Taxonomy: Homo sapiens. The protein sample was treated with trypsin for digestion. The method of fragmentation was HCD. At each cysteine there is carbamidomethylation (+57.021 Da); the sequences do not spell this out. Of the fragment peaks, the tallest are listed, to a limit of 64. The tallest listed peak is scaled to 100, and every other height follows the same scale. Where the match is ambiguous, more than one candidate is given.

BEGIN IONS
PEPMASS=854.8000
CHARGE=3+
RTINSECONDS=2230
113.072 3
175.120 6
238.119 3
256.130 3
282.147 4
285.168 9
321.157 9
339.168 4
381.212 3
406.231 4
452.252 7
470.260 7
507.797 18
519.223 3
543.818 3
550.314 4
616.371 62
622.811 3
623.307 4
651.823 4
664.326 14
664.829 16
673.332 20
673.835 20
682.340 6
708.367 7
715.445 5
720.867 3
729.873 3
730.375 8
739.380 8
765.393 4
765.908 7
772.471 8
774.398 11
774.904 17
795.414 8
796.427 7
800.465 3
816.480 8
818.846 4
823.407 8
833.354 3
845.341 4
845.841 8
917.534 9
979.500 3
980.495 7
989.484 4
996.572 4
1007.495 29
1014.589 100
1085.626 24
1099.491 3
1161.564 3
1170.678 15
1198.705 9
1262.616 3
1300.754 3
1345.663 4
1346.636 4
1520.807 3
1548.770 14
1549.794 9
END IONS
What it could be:
  GKGAPPAGTSPSPGTTLAPTTVPITSAK	0.90
Theoretical neutral mass: 2561.3701 Da; Explained intensity: 53%; Species: Homo sapiens; Observed mass: 2561.378 Da; Residues the ladder does not order: G1-T16, P23-I24, T25-K28
Annotation:
* 113.072 = b3-H2O++
* 238.119 = int. PGT-H2O
* 256.130 = int. PGT
* 282.147 = int. PSP
* 339.168 = int. PSPG
* 406.231 = y4
* 470.260 = int. PGTTL
* 507.797 = y10++
* 616.371 = y6
* 623.307 = b15-H2O++
* 673.835 = b16-H2O++
* 715.445 = y7
* 730.375 = b17-H2O++
* 739.380 = b17++
* 765.908 = b18-H2O++
* 774.904 = b18++
* 816.480 = y8
* 917.534 = y9
* 996.572 = y10-H2O
* 1014.589 = y10
* 1085.626 = y11
* 1198.705 = y12